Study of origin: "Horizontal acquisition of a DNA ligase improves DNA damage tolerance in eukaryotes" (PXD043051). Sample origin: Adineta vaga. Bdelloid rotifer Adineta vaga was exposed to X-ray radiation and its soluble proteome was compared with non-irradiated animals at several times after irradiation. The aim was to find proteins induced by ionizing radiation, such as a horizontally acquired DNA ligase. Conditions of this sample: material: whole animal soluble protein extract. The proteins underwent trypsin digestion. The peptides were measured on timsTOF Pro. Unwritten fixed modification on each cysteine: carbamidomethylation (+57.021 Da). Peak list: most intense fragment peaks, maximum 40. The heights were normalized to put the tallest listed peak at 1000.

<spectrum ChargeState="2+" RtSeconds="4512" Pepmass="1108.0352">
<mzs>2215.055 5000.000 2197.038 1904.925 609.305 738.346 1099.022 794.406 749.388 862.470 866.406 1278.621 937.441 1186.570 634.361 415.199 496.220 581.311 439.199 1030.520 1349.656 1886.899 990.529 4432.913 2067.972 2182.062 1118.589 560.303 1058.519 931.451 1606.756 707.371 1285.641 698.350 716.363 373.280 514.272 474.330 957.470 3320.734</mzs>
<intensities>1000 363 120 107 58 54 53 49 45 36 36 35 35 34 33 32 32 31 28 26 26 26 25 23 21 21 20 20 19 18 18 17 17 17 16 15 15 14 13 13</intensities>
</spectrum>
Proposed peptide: FYQGIEQACQQLDCTLLK (99%)
Modified residues: only the fixed ones
Molecular formula: C96H151N25O31S2
Calculated mass: 2214.0449 Da
Precursor mass error: +4.9 ppm
Explained intensity: 68%
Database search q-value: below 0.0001
Observed mass: 2214.056 Da
Matched peaks:
373.280  y3+
474.330  y4+
634.361  y5+
749.388  y6+
862.470  y7+
990.529  y8+
1118.589  y9+
1278.621  y10+
1349.656  y11+
1606.756  y13+
1904.925  y16+
2067.972  y17+
439.199  b3+
496.220  b4+
609.305  b5+
738.346  b6+
866.406  b7+
937.441  b8+
1886.899  y16-H2O+
581.311  a5+
1099.022  precursor-H2O++
2215.055  precursor+